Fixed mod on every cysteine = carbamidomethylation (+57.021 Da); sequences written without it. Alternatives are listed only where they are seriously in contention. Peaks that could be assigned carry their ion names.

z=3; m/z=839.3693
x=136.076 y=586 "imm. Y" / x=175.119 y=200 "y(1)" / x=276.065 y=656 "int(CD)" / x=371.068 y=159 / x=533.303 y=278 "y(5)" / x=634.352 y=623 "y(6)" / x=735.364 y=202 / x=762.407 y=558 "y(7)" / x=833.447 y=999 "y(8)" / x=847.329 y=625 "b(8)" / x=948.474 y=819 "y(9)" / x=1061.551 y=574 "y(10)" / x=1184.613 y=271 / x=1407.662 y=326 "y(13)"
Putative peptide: CETGDQGVYVCDALDAQTSASLR - 90%
Chemical formula: C101H162N30O41S2; Precursor mass error: -3.8 ppm; Bonds covered: 9 of 22; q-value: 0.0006; Observed mass: 2515.086 Da

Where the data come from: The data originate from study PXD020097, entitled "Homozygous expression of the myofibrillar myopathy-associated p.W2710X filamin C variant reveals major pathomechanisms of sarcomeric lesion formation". The biological material was derived from Mus musculus. Laser microdissection of type I and II soleus fiber sarcoplasm; formic acid lysis, reduction/alkylation, tryptic digestion; ~200 ng peptides on UltiMate 3000 nano LC coupled to Q Exactive, label-free DDA; Mascot search, spectral counting. Sample details: material: soleus muscle fiber sarcoplasm, laser-microdissected; extract: tryptic digest. Cleavage enzyme: trypsin. Mass spectrometer used: Q Exactive.